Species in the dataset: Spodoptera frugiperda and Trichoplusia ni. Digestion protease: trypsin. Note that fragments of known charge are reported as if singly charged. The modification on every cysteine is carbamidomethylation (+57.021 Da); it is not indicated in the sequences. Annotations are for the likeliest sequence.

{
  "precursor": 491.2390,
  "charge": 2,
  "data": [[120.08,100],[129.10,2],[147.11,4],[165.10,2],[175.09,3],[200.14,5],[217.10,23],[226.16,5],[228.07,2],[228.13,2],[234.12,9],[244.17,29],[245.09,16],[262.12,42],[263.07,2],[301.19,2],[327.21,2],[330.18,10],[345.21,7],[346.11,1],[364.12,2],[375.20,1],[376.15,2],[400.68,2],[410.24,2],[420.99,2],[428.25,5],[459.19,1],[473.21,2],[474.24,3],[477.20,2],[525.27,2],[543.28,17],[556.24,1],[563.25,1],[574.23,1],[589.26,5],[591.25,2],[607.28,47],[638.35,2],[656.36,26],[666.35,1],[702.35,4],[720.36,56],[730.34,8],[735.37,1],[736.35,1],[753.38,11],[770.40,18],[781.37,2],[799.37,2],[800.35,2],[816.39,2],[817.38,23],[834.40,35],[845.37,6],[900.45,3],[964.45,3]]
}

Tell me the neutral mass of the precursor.
Neutral mass = 2 × (m/z − 1.00728) = 980.463 Da.

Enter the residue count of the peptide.
It contains 8 residues.

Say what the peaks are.
- 120.08: immonium F
- 129.10: y1-H2O
- 147.11: y1
- 200.14: int NI-CO
- 226.16: y2-H2O
- 228.13: int NI
- 234.12: a2
- 244.17: y2
- 245.09: b2-NH3
- 262.12: b2
- 263.07: int DM(ox)
- 327.21: y3-H2O
- 345.21: y3
- 346.11: int DM(ox)T-H2O
- 364.12: int DM(ox)T
- 375.20: b3
- 376.15: int IDM(ox)
- 428.25: y4-CH4SO
- 473.21: b4-NH3
- 474.24: y4-H2O
- 477.20: int IDM(ox)T
- 543.28: y5-CH4SO
- 589.26: y5-H2O
- 607.28: y5
- 656.36: y6-CH4SO
- 702.35: y6-H2O
- 720.36: y6
- 770.40: y7-CH4SO
- 816.39: y7-H2O
- 817.38: y7-NH3
- 834.40: y7

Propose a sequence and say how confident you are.
- FNIDM(ox)TPK, 0.99

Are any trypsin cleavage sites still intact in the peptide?
It has none.

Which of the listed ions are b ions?
b2 and b3.

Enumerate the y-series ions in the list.
y1, y2, y3, y5, y6 and y7.

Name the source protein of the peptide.
Rab proteins geranylgeranyltransferase component A (LOC118263436, A0A9R0EGD4, Spodoptera frugiperda), residues 123 to 130; it is shared, with other genes numbering 2.